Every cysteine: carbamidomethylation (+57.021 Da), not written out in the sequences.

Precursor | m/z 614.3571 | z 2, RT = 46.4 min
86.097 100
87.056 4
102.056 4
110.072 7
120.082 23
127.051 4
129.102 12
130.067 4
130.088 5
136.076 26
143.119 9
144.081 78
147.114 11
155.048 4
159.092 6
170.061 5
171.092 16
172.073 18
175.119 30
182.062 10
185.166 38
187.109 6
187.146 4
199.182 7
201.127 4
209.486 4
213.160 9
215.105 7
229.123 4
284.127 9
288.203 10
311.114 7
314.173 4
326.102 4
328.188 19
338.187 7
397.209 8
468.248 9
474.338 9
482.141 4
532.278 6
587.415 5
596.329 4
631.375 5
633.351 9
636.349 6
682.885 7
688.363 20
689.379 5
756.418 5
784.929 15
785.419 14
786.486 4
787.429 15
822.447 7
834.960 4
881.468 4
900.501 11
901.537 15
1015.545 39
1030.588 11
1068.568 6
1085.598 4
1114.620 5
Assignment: IVDLVK[+27.9949]ELDR
Conf.: 0.90
Elemental formula: C54H94N14O18
Calculated mass: 1226.6871 Da
From protein: Alpha-1-antitrypsin (SERPINA1, P01009)
Position in protein: 193-202
Organism: Homo sapiens
Peaks accounted for:
  86.097 imm L/I
  1015.545 y8
  185.166 a2
  175.119 y1
  688.363 y5
  328.188 b3
  787.429 y6
  213.160 b2
  532.278 y4
  1114.620 y9
  102.056 imm E

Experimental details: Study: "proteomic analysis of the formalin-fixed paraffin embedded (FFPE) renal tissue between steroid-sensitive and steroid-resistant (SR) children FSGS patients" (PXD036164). The analysed material came from Homo sapiens. Recorded for this sample: material: kidney biopsy, formalin-fixed paraffin-embedded; clinical group: focal segmental glomerulosclerosis (children). Proteolysis was carried out with trypsin. Acquisition details: instrument Q Exactive HF, fragmentation HCD.